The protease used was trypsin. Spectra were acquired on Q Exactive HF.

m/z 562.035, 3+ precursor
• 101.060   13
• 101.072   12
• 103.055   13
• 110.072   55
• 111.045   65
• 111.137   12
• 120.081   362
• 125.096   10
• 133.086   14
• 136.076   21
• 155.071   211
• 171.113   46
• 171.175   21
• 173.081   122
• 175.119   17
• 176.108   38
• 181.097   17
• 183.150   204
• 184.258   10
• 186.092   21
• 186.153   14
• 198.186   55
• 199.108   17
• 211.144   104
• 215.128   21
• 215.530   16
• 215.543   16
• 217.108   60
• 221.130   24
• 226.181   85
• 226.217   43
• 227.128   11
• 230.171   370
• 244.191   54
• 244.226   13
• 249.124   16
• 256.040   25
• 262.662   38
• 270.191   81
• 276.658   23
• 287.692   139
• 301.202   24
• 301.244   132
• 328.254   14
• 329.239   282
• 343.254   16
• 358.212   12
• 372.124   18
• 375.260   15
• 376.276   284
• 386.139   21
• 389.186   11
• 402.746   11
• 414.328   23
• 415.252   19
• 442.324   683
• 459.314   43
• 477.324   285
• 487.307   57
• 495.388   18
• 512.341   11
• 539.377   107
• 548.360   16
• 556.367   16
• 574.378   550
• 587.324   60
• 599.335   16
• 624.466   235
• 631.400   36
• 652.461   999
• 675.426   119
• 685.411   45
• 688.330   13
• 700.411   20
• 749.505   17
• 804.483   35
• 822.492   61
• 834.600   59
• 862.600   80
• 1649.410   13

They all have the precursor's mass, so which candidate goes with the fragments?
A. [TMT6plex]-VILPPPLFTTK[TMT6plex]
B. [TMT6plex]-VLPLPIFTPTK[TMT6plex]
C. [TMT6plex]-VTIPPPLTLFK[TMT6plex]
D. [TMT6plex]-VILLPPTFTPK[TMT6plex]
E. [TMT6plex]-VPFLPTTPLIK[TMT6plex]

Candidate B. b and y ions matched: 6 for A, 11 for B, 2 for C, 7 for D and 3 for E.

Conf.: confident
Identified fragments:
  376.276 y1 +K[TMT6plex]
  477.324 y2 +T
  574.378 y3 +P
  287.692 y3(2+)
  675.426 y4 +T
  822.492 y5 +F
  329.239 b1 +[TMT6plex]-V
  442.324 b2 +L
  539.377 b3 +P
  652.461 b4 +L
  862.600 b6 +PI
  459.314 y2-18
  556.367 y3-18
  804.483 y5-18
  402.746 y5-18(2+)
  301.244 a1
  414.328 a2
  624.466 a4
  834.600 a6
  171.113 TP-28 internal
  181.097 TP-18 internal
  183.150 LP-28 internal
  199.108 TP internal
  211.144 LP internal
  221.130 FT-28 internal
  249.124 FT internal
  358.212 PIF internal
  120.081 imm F
  230.171 whole tag